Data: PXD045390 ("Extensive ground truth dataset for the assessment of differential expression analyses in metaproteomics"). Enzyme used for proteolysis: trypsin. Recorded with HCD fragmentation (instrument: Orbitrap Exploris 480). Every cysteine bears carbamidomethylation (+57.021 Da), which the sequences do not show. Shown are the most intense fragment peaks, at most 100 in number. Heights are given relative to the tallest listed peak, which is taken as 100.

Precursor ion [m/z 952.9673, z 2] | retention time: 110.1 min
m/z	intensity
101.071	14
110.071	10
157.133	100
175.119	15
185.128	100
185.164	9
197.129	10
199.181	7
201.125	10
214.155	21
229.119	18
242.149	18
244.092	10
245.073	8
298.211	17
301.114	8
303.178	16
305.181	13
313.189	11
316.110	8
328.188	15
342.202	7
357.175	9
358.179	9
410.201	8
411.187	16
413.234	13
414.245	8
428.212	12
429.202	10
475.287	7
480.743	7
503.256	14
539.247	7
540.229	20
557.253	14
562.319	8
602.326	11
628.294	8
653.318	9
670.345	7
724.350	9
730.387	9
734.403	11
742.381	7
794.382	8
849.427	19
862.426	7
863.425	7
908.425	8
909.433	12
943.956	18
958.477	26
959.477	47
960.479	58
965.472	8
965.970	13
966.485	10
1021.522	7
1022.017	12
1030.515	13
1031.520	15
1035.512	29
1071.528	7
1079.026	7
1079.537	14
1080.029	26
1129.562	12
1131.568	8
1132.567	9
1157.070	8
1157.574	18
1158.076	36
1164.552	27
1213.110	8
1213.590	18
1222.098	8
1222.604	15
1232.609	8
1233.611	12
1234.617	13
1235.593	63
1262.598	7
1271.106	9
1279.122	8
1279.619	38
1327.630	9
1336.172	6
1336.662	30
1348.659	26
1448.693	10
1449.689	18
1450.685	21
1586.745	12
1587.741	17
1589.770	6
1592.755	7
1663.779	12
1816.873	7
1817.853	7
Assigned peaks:
1235.593	y12
1035.512	y10
1164.552	y11
1348.659	y13
214.155	a2
540.229	b5-NH3
849.427	y9
242.149	b2
943.956	precursor-H2O(2+)
411.187	b4-NH3
101.071	a1
557.253	b5
305.181	y3
1663.779	y16
428.212	b4
313.189	b3
734.403	y8
201.125	y2-NH3
653.318	b6-NH3
724.350	b7-NH3
562.319	y6
410.201	b4-H2O
475.287	y5
1592.755	y15
539.247	b5-H2O
670.345	b6
Candidate: QLADEIAEWDTASGLSAK
Posterior probability: 0.99
Alternatives: -
Mods: none; Formula: C82H129N21O31; Backbone bonds with an ion: 12 of 17; Neutral mass: 1903.920 Da; Order taken from the database: Q1-L2, T11-A12, G14-L15, S16-K18